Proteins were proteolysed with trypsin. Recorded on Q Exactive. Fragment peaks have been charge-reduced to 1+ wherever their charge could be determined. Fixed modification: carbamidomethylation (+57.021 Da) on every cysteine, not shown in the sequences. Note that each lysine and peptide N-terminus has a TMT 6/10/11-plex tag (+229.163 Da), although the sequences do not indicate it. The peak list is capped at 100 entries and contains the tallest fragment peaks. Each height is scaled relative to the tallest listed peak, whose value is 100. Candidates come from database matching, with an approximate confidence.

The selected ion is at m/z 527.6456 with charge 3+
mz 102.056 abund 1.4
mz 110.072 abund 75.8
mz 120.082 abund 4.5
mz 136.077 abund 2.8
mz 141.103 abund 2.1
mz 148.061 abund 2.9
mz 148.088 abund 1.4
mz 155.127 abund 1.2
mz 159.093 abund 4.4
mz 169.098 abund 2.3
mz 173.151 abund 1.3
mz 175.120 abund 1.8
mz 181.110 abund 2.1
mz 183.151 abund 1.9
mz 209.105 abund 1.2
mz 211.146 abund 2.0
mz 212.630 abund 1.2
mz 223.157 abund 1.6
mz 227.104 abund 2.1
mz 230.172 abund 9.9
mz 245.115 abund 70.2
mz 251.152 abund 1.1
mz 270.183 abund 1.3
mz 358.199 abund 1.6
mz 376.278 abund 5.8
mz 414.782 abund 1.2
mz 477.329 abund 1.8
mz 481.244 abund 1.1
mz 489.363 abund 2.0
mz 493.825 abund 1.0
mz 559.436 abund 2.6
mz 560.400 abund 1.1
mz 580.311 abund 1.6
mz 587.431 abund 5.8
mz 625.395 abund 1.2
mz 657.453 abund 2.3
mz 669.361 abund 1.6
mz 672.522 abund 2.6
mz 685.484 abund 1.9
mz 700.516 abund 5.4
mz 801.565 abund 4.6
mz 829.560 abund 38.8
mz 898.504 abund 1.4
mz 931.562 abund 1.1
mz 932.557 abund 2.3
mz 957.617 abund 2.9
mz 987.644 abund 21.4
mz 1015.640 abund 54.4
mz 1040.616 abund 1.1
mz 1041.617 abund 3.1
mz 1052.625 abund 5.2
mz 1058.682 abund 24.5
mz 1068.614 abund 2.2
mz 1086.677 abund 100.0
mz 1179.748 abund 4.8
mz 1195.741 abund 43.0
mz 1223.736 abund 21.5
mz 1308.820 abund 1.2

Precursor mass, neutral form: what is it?
1579.915 Da, from (m/z − 1.00728) × 3.

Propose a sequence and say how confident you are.
KIEWAHLPE
Match confidence: 99%

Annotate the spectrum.
* 148.06 = y1
* 245.12 = y2
* 358.20 = y3
* 587.43 = b1
* 700.52 = b2
* 829.56 = b3
* 1015.64 = b4
* 1086.68 = b5
* 1223.74 = b6
* 227.10 = y2-H2O
* 559.44 = a1
* 672.52 = a2
* 801.57 = a3
* 987.64 = a4
* 1058.68 = a5
* 1195.74 = a6
* 181.11 = internal-AH-CO
* 183.15 = internal-LP-CO
* 209.11 = internal-AH
* 211.15 = internal-LP
* 223.16 = internal-HL-CO
* 251.15 = internal-HL
* 102.06 = immonium E
* 110.07 = immonium H
* 159.09 = immonium W
* 230.17 = whole tag

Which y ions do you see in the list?
y1, y2 and y3.

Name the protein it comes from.
Trigger factor (tig, Q0KBK5), residues 251 to 259.